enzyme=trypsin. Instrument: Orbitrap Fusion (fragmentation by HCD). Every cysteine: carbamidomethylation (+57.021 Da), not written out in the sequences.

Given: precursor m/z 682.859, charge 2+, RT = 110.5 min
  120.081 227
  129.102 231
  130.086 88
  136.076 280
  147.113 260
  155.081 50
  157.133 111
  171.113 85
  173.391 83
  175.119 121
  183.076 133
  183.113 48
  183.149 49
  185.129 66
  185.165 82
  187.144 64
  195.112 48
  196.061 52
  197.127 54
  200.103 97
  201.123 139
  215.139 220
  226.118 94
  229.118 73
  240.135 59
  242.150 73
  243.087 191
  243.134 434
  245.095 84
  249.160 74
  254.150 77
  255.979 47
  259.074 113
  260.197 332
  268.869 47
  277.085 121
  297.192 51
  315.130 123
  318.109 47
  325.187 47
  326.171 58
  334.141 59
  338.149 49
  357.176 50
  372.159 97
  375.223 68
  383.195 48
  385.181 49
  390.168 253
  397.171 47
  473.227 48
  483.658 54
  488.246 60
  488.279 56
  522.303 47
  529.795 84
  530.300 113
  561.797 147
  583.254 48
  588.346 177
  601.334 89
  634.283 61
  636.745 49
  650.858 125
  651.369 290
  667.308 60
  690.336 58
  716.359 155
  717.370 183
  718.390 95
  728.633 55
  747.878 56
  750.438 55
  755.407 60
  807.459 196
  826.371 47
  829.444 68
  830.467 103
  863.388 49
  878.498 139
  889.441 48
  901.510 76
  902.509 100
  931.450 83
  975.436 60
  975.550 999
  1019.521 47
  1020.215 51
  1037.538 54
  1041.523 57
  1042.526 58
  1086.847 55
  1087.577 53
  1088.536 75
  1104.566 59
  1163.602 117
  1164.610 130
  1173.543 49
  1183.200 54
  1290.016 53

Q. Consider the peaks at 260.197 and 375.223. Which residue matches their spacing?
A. The separation is 115.026, consistent with aspartate (D) at residue mass 115.027.

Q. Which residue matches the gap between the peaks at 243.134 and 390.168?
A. They sit 147.034 apart, and that matches methionine (M) with oxidation (residue mass 147.035).

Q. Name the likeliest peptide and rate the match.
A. LEM[Oxidation]PAGVYIDIK, confident

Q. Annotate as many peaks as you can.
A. 129.102 = y1-18, 130.086 = y1-17, 136.076 = Imm-Y, 147.113 = y1, 215.139 = a2, 226.118 = internal PAG, 243.134 = b2, 260.197 = y2, 325.187 = internal PAGV, 326.171 = b3-64, 372.159 = b3-18, 375.223 = y3, 390.168 = b3, 488.246 = internal PAGVY, 488.279 = y9^2, 529.795 = y10-64^2, 561.797 = y10^2, 601.334 = internal PAGVYI, 650.858 = prec-64^2, 651.369 = y5, 750.438 = y6, 807.459 = y7, 878.498 = y8, 975.550 = y9, 1041.523 = b10-64, 1042.526 = b10-64 iso1, 1104.566 = y10-18

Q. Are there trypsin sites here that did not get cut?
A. No, none.

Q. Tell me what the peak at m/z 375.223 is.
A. m/z 375.223 is identified as y3, representing the last 3 residues (DIK), charge 1+.

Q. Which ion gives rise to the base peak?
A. The annotation at m/z 975.550 is y9, which stands for the last 9 residues (PAGVYIDIK), charge 1+.